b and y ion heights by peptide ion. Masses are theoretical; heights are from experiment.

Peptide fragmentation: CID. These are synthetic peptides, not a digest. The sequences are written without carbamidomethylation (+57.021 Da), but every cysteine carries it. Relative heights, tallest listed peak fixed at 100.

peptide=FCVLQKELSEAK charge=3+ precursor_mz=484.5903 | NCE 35
147.113 3 y1
174.100 1 y3++
218.150 21 y2
274.158 3 y5++
308.106 30 b2
347.193 3 y3
402.727 13 y7++
407.175 13 b3
434.225 23 y4
453.231 16 b7++
509.773 12 b8++
520.259 6 b4
523.298 24 y9++
547.309 19 y5
553.289 4 b9++
572.832 100 y10++
617.810 12 b10++
648.317 10 b5
652.848 52 y11++
676.351 18 y6
776.412 2 b6
804.446 5 y7
905.455 4 b7
932.505 1 y8
1018.539 1 b8
1045.589 1 y9
1105.571 1 b9

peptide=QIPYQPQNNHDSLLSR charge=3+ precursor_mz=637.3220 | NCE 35
188.121 1 y3++
242.150 100 b2
262.151 10 y2
288.179 3 y5++
339.203 6 b3
345.693 1 y6++
375.235 9 y3
414.222 9 y7++
471.244 13 y8++
488.319 11 y4
502.266 18 b4
528.265 19 y9++
575.351 67 y5
592.294 19 y10++
610.794 15 b10++
630.325 4 b5
640.821 64 y11++
668.307 4 b11++
690.378 37 y6
704.850 55 y12++
711.823 3 b12++
727.377 2 b6
768.365 4 b13++
786.382 60 y13++
824.908 3 b14++
827.437 31 y7
855.436 3 b7
868.424 6 b15++
891.450 12 y15++
941.480 15 y8
969.479 2 b8
1055.523 28 y9
1083.522 1 b9
1183.581 2 y10
1280.634 18 y11
1408.693 2 y12

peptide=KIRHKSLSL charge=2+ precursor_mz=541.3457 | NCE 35
219.134 11 y2
242.186 3 b2
268.177 1 b4++
332.218 6 y3
332.224 6 b5++
375.740 9 b6++
398.287 16 b3
419.250 4 y4
420.756 10 y7++
432.282 85 b7++
475.798 100 b8++
477.298 13 y8++
535.346 7 b4
547.345 1 y5
663.441 36 b5
684.404 7 y6
750.473 3 b6
840.505 11 y7
863.557 15 b7
953.589 10 y8

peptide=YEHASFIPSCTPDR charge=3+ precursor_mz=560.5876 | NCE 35
175.119 3 y1
194.103 1 y3++
244.627 3 y4++
251.108 1 b4++
290.146 1 y2
293.113 1 b2
294.624 1 b5++
324.642 3 y5++
368.158 1 y6++
368.158 1 b6++
387.199 7 y3
416.685 100 y7++
424.701 29 b7++
430.172 3 b3
473.227 7 y8++
473.227 7 b8++
488.246 8 y4
501.209 4 b4
516.743 8 b9++
588.241 3 b5
590.277 2 y10++
596.758 5 b10++
625.795 2 y11++
647.282 6 b11++
648.277 9 y5
694.325 1 y12++
735.309 17 y6
735.310 17 b6
753.322 3 b13++
758.846 3 y13++
832.362 28 y7
848.394 69 b7
945.446 1 y8
945.446 1 b8
1032.479 1 b9
1092.514 1 y9
1293.557 1 b11

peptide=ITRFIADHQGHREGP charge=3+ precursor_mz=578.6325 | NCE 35
173.092 1 y2
186.124 1 b3++
215.139 1 b2
298.151 2 y5++
302.135 2 y3
316.200 1 b5++
326.662 3 y6++
371.240 3 b3
390.691 12 y7++
409.232 1 b7++
458.236 15 y4
459.220 89 y8++
477.761 25 b8++
516.734 5 y9++
518.309 5 b4
541.791 44 b9++
552.253 12 y10++
570.301 14 b10++
595.295 17 y5
608.794 2 y11++
631.393 7 b5
638.831 7 b11++
652.316 98 y6
682.329 6 y12++
702.430 7 b6
716.881 7 b12++
760.379 3 y13++
780.375 26 y7
781.403 12 b13++
809.914 9 b14++
810.903 9 y14++
817.457 100 b7
917.434 2 y8
954.516 21 b8
1032.461 1 y9
1082.574 1 b9
1103.498 1 y10
1139.596 1 b10
1216.582 1 y11
1276.655 1 b11

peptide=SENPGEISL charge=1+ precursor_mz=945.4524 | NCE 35
331.125 1 b3
332.218 1 y3
428.178 1 b4
461.261 1 y4
485.199 1 b5
518.282 1 y5
614.242 24 b6
615.335 96 y6
727.326 100 b7
729.378 28 y7
814.358 36 b8
858.420 1 y8

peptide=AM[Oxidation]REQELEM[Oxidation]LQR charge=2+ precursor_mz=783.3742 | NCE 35
303.178 9 y2
375.181 7 b3
381.166 33 b6++
403.215 85 y6++
416.262 8 y3
502.229 3 b8++
504.223 35 b4
563.297 77 y4
575.747 3 b9++
596.287 1 y9++
632.282 9 b5
632.289 9 b10++
692.340 18 y5
696.318 24 b11++
761.325 100 b6
805.424 57 y6
874.409 8 b7
934.466 13 y7
1003.451 65 b8
1062.525 33 y8
1150.487 9 b9
1191.567 34 y9
1263.571 18 b10
1391.629 31 b11

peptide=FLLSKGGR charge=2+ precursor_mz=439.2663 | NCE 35
175.119 2 y1
209.132 2 y4++
232.140 1 y2
252.648 4 y5++
261.160 51 b2
289.162 29 y3
309.190 67 y6++
365.732 26 y7++
374.244 8 b3
417.257 19 y4
461.276 5 b4
504.289 67 y5
589.371 2 b5
617.373 100 y6
646.392 1 b6
703.414 1 b7
730.457 2 y7

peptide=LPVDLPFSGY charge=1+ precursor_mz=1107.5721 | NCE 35
310.213 1 b3
326.135 1 y3
425.239 18 b4
473.203 4 y4
538.324 29 b5
570.256 100 y5
635.376 2 b6
683.340 23 y6
782.445 11 b7
798.367 4 y7
869.477 13 b8
897.435 1 y8
926.498 14 b9
994.488 7 y9